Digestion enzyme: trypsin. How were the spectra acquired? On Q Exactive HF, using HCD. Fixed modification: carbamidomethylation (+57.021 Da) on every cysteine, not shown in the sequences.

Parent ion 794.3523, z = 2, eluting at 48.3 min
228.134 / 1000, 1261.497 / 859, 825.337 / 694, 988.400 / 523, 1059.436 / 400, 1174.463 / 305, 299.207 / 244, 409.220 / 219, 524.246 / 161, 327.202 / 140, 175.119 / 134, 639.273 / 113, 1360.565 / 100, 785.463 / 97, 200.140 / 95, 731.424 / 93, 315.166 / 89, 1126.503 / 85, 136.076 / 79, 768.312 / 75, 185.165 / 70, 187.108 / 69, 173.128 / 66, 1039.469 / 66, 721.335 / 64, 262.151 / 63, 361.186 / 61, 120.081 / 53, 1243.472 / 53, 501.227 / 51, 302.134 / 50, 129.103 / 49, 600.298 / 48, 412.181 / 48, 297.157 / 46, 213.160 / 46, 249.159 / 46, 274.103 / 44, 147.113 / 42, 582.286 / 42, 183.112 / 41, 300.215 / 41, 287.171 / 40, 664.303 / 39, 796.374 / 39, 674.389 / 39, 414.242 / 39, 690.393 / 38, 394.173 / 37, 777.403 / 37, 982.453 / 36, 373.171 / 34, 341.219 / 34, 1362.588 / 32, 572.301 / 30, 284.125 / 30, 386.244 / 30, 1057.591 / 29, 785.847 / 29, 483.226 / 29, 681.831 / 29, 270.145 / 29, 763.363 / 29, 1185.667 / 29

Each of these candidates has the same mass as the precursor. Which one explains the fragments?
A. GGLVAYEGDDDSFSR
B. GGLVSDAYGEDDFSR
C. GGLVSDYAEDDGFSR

Final answer: B, GGLVSDAYGEDDFSR. Matching b and y ions: 7 for A, 16 for B and 12 for C.

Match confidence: almost certain
Annotated peaks: y1 at 175.119 | y2 at 262.151 | y3 at 409.220 | y4 at 524.246 | y5 at 639.273 | y6 at 768.312 | y7 at 825.337 | y8 at 988.400 | y9 at 1059.436 | y10 at 1174.463 | y11 at 1261.497 | y12 at 1360.565 | b3 at 228.134 | b4 at 327.202 | b7 at 600.298 | b8 at 763.363 | b7-H2O at 582.286 | a3 at 200.140 | a4 at 299.207 | a7 at 572.301 | int LV-CO at 185.165 | int VS at 187.108 | int LV at 213.160 | int SDA at 274.103 | int VSD-H2O at 284.125 | int VSD at 302.134 | int VSDA at 373.171 | imm(F) at 120.081 | imm(Y) at 136.076